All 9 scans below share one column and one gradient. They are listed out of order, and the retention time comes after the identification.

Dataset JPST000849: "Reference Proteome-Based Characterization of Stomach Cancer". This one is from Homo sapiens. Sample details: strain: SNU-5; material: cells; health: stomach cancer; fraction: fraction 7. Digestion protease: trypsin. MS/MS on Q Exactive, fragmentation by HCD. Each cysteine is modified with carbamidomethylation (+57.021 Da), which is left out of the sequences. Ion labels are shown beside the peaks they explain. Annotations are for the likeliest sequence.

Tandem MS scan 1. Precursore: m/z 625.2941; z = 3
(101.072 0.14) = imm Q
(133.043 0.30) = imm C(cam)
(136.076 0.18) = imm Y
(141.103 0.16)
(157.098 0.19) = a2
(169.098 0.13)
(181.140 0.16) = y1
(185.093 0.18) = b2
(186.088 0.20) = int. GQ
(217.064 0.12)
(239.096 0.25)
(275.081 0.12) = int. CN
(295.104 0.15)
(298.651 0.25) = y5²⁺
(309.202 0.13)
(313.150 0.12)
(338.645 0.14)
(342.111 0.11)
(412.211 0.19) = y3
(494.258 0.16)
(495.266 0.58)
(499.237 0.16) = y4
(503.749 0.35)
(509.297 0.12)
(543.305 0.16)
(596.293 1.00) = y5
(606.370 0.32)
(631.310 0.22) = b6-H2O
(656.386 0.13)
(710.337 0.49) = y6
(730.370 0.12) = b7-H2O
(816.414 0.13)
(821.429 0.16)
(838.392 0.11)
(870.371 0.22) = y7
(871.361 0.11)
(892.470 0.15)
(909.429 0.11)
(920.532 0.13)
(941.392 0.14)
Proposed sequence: SPYTVTVGQACNPSACR[Label:13C(6)]
Certainty: 99%
Retention time: 89.0 min

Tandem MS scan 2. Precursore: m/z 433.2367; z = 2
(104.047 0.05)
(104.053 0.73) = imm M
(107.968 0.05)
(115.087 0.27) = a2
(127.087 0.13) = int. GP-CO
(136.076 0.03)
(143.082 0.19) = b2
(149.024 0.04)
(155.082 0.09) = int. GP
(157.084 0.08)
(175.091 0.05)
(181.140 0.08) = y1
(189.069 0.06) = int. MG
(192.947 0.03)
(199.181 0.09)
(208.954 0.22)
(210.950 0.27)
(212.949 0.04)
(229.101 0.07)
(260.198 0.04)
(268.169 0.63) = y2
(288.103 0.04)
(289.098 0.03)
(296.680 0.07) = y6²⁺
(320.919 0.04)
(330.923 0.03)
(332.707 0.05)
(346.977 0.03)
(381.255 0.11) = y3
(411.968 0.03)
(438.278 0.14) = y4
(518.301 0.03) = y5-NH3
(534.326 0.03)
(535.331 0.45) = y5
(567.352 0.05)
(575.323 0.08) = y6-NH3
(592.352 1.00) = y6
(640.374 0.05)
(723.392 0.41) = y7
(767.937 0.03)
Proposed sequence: AAMGPGISR[Label:13C(6)]
Certainty: 99%
Retention time: 21.9 min

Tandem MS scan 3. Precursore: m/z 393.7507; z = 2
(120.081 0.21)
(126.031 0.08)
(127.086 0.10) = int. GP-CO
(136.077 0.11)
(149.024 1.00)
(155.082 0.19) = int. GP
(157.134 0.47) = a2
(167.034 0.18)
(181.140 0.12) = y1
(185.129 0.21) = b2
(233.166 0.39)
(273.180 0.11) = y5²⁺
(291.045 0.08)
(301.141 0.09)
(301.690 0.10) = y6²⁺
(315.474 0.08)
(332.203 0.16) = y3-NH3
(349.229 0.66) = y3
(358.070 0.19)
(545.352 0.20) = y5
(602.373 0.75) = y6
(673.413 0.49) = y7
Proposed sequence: LAGPVPAR[Label:13C(6)]
Certainty: 99%
Retention time: 22.2 min

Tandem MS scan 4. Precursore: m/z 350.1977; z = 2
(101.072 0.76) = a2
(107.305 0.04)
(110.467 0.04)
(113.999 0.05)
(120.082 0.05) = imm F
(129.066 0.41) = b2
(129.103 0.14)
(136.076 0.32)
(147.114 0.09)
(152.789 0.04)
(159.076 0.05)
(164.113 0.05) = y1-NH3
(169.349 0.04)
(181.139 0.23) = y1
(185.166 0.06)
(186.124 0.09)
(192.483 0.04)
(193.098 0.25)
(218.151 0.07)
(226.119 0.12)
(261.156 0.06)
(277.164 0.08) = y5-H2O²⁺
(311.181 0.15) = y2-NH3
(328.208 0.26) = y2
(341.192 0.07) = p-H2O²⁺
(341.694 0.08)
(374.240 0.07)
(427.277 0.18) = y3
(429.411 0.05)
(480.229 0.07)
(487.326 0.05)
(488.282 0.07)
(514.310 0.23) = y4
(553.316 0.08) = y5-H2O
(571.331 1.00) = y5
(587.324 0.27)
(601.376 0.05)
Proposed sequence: GAGSVFR[Label:13C(6)]
Certainty: 99%
Retention time: 19.1 min

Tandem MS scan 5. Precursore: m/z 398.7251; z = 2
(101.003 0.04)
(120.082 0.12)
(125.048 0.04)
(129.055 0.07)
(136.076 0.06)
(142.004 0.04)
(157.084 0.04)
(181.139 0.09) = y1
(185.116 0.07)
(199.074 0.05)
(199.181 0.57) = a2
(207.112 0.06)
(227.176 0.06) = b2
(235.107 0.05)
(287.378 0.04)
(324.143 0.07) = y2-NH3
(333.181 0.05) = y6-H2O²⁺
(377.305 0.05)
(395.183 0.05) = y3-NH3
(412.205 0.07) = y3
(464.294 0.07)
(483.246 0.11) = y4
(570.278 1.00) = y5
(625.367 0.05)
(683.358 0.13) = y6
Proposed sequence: LLSAACR[Label:13C(6)]
Certainty: 99%
Retention time: 74.8 min

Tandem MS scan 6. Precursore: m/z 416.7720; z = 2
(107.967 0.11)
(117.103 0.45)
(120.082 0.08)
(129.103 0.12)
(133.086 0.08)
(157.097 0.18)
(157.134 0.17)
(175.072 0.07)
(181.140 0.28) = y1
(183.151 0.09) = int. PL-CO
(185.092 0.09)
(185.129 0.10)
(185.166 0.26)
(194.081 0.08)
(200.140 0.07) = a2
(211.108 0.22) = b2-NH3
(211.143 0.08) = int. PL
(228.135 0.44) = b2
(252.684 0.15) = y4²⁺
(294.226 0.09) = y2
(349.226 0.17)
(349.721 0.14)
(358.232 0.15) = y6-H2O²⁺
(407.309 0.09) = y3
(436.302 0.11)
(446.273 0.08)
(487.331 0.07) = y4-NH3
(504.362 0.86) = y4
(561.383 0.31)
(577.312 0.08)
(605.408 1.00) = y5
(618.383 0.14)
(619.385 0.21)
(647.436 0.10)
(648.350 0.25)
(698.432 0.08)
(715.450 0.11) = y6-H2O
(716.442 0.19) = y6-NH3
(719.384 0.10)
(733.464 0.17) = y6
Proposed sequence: VQTPLLR[Label:13C(6)]
Certainty: 99%
Retention time: 40.0 min

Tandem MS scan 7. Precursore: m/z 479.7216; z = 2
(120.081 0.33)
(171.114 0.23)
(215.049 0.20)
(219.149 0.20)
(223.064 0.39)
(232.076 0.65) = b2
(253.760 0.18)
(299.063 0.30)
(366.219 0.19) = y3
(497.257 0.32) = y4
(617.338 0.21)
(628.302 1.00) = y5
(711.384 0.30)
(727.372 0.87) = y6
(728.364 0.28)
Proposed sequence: ACVMMQGR[Label:13C(6)]
Certainty: 99%
Retention time: 75.2 min

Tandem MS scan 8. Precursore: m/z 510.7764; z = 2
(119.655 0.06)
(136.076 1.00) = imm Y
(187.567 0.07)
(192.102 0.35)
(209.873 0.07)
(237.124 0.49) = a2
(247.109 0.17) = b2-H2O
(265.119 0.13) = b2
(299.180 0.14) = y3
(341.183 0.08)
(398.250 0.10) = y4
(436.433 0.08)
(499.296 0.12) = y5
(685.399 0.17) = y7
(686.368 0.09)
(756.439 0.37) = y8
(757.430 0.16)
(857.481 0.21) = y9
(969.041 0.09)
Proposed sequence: YTASVTVGSK[Label:13C(6)15N(2)]
Certainty: 99%
Retention time: 68.4 min

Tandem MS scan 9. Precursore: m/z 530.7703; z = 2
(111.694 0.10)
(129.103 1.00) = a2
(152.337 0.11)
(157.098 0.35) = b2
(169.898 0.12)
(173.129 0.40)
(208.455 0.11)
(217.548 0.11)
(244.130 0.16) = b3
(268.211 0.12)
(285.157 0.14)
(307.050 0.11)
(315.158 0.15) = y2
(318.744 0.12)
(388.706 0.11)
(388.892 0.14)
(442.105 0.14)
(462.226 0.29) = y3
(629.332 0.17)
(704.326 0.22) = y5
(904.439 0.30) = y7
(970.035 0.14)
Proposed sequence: GVSINQFCK[Label:13C(6)15N(2)]
Certainty: 99%
Retention time: 49.2 min